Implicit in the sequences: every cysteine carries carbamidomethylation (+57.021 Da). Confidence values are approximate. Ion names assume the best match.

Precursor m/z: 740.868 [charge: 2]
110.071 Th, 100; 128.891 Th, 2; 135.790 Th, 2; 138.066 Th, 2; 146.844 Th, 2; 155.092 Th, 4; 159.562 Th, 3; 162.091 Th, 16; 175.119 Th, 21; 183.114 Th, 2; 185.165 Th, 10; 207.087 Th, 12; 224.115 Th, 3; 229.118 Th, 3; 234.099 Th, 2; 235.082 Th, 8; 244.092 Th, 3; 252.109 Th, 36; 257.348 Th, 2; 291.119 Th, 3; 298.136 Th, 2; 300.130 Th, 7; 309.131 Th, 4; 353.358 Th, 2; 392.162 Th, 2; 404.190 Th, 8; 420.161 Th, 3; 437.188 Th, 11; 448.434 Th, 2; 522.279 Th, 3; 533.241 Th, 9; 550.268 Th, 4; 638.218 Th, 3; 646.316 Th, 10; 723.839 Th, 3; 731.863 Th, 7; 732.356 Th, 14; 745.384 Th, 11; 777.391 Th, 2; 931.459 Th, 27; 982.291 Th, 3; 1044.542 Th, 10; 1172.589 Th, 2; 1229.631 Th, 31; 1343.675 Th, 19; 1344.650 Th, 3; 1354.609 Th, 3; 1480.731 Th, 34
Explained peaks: y1 +R = 175.12 | y3 +ND = 404.19 | y4 +E = 533.24 | y5 +L = 646.32 | y6 +V = 745.38 | y7 +W = 931.46 | y8 +I = 1044.54 | y9 +Q = 1172.59 | y10 +G = 1229.63 | y11 +N = 1343.68 | b2 +HN = 252.11 | b3 +G = 309.13 | b4 +Q = 437.19 | b5 +I = 550.27 | b2-H2O = 234.10 | b2-NH3 = 235.08 | b3-H2O = 291.12 | b4-NH3 = 420.16 | a2 = 224.12 | a5 = 522.28 | precursor-H2O²⁺ = 731.86 | precursor-NH3²⁺ = 732.36 | precursor = 1480.73 | EN internal = 244.09 | NGQ internal = 300.13 | immonium H = 110.07
Peptide matches:
- HNGQIWVLENDR: almost certain, 99%
Elemental formula: C64H97N21O20
Explained intensity: 82%
Backbone bonds with an ion: 10 of 11
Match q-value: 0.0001
From protein: Protein kinase C-binding protein NELL2 (NELL2, Q99435)
Species: Homo sapiens
Order taken from the database: N10-D11

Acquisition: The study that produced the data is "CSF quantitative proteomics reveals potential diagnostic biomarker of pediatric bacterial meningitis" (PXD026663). The analysed material came from Homo sapiens. Experimental condition: material: cerebrospinal fluid. Proteolysis: trypsin. Acquisition instrument: Q Exactive. Note that fragments of known charge are reported as if singly charged.